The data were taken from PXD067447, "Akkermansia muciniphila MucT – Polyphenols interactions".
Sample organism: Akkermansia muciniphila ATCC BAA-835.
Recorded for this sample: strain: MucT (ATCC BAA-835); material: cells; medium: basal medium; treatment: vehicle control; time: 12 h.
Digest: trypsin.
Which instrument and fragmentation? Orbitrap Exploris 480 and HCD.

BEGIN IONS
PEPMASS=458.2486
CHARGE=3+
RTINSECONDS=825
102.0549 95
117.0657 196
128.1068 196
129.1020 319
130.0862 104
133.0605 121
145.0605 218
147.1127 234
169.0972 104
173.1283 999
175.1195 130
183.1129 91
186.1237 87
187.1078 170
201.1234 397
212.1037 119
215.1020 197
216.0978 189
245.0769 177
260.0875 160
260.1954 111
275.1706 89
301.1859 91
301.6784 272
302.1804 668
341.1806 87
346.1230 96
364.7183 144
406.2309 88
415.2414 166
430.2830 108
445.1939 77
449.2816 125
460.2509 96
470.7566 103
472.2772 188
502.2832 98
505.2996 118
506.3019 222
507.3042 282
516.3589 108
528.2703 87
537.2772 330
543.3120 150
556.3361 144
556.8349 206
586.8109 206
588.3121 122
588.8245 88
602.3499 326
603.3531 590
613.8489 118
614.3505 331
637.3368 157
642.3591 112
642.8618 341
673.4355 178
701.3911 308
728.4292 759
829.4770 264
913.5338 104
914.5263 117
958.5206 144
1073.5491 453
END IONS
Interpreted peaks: a2 = 173.1283, y7 = 728.4292, y10 = 1073.5491, b2 = 201.1234, y6-NH3 = 614.3505, y10++ = 537.2772, y1-H2O = 129.1020, y8 = 829.4770, y1 = 147.1127, y11++ = 586.8109, y8++ = 415.2414, y12++ = 637.3368, y7++ = 364.7183, y9 = 958.5206, y1-NH3 = 130.0862, y9-H2O++ = 470.7566, internal DET = 346.1230, immonium E = 102.0549, b2-H2O = 183.1129, y3 = 275.1706, y10-H2O++ = 528.2703, internal PDK = 341.1806, internal TVDE = 445.1939
Assignment: VTVDETPDKIGAK
ID confidence: 99%
Mods: none
Chemical formula: C59H101N15O22
Mass error: -0.4 ppm
Share of listed intensity explained: 43%
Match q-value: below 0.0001
Organism: Akkermansia muciniphila
Observed mass: 1371.724 Da
Order not shown by the fragments: P7-I10, G11-A12